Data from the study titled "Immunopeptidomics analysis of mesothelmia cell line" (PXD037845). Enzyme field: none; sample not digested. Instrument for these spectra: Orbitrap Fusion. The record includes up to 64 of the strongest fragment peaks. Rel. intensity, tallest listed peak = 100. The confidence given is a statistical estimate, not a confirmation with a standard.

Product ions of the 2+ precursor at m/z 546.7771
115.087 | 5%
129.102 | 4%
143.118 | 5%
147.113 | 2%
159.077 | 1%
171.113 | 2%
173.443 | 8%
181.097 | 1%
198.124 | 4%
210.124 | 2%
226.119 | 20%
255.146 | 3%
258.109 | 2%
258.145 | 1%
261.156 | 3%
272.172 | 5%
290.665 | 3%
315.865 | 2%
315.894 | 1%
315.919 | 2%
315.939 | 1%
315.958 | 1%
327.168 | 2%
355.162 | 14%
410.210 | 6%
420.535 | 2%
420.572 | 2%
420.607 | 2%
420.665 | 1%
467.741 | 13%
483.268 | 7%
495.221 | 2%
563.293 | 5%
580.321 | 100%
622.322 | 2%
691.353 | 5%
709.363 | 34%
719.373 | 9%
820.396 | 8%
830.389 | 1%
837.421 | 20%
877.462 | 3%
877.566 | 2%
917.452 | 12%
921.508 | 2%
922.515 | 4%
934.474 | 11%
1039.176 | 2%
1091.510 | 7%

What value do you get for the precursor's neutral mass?
The expression (m/z − 1.00728) × 2 evaluates to 1091.540 Da.

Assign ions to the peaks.
272.172 = y_2, 483.268 = y_4, 580.321 = y_5, 290.665 = y_5++, 709.363 = y_6, 837.421 = y_7, 934.474 = y_8, 467.741 = y_8++, 159.077 = b_2, 255.146 = y_2-NH3, 563.293 = y_5-NH3, 691.353 = y_6-H2O, 820.396 = y_7-NH3, 410.210 = y_7-H2O++, 917.452 = y_8-NH3, 495.221 = b_5-H2O, 198.124 = int(PQ-CO), 226.119 = int(PQ), 258.109 = int(QE), 327.168 = int(TPQ), 355.162 = int(PQE)

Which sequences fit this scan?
{"GTPQEPPNPR": "very strong"}

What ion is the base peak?
m/z 580.321 represents y_5, namely the last 5 residues (PPNPR), charge 1+.

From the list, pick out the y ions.
y2, y4, y5, y6, y7 and y8.